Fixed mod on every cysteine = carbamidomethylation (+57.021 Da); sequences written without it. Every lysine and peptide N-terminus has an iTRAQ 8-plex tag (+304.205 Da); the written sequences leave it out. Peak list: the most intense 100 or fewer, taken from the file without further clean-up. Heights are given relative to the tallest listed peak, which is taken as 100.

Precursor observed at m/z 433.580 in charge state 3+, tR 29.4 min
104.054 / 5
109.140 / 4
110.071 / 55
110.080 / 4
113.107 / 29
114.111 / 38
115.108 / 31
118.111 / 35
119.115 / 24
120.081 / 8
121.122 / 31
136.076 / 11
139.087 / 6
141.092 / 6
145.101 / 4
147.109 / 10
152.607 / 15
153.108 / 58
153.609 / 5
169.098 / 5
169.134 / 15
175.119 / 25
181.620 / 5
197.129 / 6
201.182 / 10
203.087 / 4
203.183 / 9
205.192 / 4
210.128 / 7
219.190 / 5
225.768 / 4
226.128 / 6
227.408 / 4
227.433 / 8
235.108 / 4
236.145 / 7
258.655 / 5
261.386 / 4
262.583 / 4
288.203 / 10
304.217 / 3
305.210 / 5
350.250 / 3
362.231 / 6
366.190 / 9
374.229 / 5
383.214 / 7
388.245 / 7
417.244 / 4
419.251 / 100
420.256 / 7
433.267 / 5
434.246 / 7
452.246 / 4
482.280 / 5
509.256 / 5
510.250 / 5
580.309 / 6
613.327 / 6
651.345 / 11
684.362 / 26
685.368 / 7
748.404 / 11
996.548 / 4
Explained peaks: y1 175.119, y3 383.214, y4 482.280, y5 613.327, y6 684.362, b1 419.251, y3-NH3 366.190, int(PV-CO) 169.134, int(PV) 197.129, int(AM) 203.087, immonium M 104.054, immonium H 110.071, tag ion 305.210, reporter 113.107, reporter 114.111, reporter 115.108, reporter 118.111, reporter 119.115, reporter 121.122, b1 13C 420.256, y6 13C 685.368
ID: NPVAMVHAR - confident, 99%
Elemental formula: C49[13C]7H95N18[15N]O14S
Share of listed intensity explained: 60%
Cleavages seen: 6 of 8

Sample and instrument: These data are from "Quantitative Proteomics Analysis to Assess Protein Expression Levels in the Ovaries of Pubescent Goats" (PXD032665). The sample was taken from Capra hircus. Recorded for this sample: strain: Anhui white goat; material: ovary; itraq mix: prepubertal and pubertal ovaries. Proteins were digested with trypsin. What were the spectra measured on? Q Exactive HF.